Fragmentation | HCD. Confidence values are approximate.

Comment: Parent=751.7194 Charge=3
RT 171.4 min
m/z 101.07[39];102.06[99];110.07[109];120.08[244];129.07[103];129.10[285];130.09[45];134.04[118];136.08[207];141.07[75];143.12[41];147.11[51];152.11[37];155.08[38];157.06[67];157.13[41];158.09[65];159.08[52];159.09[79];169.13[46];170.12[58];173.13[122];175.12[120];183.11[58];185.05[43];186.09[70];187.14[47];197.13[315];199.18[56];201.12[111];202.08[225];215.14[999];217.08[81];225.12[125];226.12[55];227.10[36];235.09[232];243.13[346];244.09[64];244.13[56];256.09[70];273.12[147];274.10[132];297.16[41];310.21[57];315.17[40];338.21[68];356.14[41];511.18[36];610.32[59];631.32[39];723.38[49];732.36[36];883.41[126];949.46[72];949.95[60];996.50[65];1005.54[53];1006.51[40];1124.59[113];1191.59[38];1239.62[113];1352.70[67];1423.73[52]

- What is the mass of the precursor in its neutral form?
  2252.136 Da, obtained as 3 × (m/z − 1.00728).

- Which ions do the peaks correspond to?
  a1+ = 102.06 | y1+ = 134.04 | Imm-Y = 136.08 | int(AS-H2O) = 141.07 | int(NA-CO) = 158.09 | int(AS) = 159.08 | int(IS-CO) = 173.13 | int(IS-H2O) = 183.11 | int(NA) = 186.09 | int(IS) = 201.12 | int(SN) = 202.08 | a2+ = 215.14 | y2-H2O+ = 217.08 | b2-H2O+ = 225.12 | y2+ = 235.09 | b2+ = 243.13 | int(ASD-H2O) = 256.09 | int(SNA) = 273.12 | int(ASD) = 274.10 | int(ISN-H2O) = 297.16 | int(ISN) = 315.17 | b3-H2O+ = 338.21 | b6-H2O+ = 610.32 | y7+ = 883.41 | y17++ = 949.46 | y8+ = 996.50 | y9+ = 1124.59 | y10+ = 1239.62 | y11+ = 1352.70 | y12+ = 1423.73

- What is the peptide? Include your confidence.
  1. ELISNASDALDKIRYESLTD, probability 90%

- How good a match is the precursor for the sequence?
  theoretical_mz=751.7130; error=+8.5 ppm.

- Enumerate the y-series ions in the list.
  y1, y2, y7, y8, y9, y10, y11, y12 and y17.

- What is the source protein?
  Heat shock protein HSP 90-beta (HSP90AB1, P08238), residues 42 to 61 (other genes whose proteins hold it: 3).

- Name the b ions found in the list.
  b2.